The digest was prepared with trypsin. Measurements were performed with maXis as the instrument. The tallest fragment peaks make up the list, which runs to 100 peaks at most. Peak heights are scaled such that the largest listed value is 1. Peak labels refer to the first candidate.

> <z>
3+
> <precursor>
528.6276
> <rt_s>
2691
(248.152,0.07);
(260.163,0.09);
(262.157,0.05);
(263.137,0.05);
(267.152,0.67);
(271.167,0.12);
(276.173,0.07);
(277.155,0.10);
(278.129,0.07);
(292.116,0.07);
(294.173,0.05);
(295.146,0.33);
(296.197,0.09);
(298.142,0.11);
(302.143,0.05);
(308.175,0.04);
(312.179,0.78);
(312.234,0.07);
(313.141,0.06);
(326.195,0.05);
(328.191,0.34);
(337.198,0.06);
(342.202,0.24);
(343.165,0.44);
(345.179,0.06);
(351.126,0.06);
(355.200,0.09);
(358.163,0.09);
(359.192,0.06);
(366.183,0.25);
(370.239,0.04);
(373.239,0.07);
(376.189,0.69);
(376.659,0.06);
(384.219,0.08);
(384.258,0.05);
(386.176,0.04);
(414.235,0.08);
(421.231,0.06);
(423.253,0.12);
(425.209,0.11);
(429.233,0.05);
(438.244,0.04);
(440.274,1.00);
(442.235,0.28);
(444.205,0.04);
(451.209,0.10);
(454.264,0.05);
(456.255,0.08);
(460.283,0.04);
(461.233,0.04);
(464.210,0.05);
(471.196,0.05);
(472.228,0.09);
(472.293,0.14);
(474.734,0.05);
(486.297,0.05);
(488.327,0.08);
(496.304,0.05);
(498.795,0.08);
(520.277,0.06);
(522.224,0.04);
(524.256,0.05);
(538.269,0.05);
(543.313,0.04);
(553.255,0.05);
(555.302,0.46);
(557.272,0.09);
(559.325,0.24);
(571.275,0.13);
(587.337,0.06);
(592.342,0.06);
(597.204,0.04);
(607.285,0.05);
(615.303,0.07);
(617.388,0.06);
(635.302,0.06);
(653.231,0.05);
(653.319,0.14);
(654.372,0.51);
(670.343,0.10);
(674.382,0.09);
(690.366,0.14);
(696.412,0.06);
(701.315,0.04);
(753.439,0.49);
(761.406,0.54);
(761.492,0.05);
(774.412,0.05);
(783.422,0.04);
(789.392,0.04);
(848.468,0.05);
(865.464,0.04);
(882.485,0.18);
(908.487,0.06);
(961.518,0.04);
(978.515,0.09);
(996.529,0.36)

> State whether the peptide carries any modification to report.
No, none to report.

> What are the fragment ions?
y3 440.27; y2 312.18; b3 376.19; y5 654.37; y6 753.44; y4 555.30; VNE internal 343.17; y8 996.53; DIV internal 328.19; DIVN internal 442.24; IDI internal 342.20; y7 882.49; y3-NH3 423.25; y8-H2O 978.52; y7-NH3 865.46

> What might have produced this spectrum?
#1 FIDIVNEVVDKHR	0.99

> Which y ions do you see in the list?
y2, y3, y4, y5, y6, y7 and y8.

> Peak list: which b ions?
b3.

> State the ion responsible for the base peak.
The ion observed at m/z 440.274 is y3. It represents the last 3 residues (KHR), charge 1+.